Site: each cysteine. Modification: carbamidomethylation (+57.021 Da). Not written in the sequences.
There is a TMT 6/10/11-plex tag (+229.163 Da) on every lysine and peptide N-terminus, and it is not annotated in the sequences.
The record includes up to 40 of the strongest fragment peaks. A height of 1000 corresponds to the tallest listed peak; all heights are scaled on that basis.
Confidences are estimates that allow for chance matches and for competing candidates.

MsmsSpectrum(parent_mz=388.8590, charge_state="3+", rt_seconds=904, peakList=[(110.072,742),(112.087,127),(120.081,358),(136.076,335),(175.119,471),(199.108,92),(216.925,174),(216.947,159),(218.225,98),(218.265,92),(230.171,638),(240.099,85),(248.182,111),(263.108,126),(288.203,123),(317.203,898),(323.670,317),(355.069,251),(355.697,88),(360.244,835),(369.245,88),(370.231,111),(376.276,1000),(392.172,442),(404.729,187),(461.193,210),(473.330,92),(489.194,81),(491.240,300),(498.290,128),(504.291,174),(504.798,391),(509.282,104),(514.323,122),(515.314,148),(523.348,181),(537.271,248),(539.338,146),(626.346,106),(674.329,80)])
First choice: FCHVCGR
Chance of being right: 0.95
Mods: only the fixed ones
Calculated monoisotopic mass: 1163.5531 Da
Matched intensity: 33%
Bonds covered: 4 of 6
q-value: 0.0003
Observed mass: 1163.555 Da
Fragment ions:
175.119,y1
392.172,y3
491.240,y4
537.271,b2
674.329,b3
110.072,immonium H
112.087,immonium R-17
120.081,immonium F
230.171,tag ion

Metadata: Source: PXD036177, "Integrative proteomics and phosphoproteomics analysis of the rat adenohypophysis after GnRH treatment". Derived from Rattus norvegicus. Recorded for this sample: material: adenohypophysis; multiplexed conditions: negative control and GnRH (gonadorelin) treated. Proteins were proteolysed with trypsin. The mass spectrometer used was Q Exactive HF, with HCD as the fragmentation method.